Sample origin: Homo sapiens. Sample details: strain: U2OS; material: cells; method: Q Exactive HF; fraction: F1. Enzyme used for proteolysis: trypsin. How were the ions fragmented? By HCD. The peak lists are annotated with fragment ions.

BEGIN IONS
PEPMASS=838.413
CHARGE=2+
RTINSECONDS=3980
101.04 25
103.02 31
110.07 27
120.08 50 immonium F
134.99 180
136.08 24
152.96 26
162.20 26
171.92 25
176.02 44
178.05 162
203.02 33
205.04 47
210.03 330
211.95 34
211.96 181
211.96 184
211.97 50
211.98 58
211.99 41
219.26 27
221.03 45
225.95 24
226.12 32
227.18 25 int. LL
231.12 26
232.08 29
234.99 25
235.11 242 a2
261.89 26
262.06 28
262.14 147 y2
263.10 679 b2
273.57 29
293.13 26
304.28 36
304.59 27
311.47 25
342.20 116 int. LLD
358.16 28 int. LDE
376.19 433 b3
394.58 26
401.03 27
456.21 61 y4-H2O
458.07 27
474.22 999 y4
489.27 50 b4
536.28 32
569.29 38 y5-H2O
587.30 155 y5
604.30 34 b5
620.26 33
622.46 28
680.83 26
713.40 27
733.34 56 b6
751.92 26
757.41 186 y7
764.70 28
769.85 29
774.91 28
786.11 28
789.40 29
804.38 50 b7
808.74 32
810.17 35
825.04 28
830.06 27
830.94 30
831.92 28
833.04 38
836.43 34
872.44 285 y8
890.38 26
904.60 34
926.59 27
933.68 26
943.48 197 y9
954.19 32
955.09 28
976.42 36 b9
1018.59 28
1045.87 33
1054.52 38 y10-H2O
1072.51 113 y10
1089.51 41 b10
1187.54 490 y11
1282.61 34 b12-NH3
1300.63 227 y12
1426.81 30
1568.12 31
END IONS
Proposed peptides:
* DFLLDEAN(+0.98)GLLPDDK, probability 99%
Theoretical neutral mass: 1674.7988 Da; Share of listed intensity explained: 63%; Cleavages seen: 11 of 14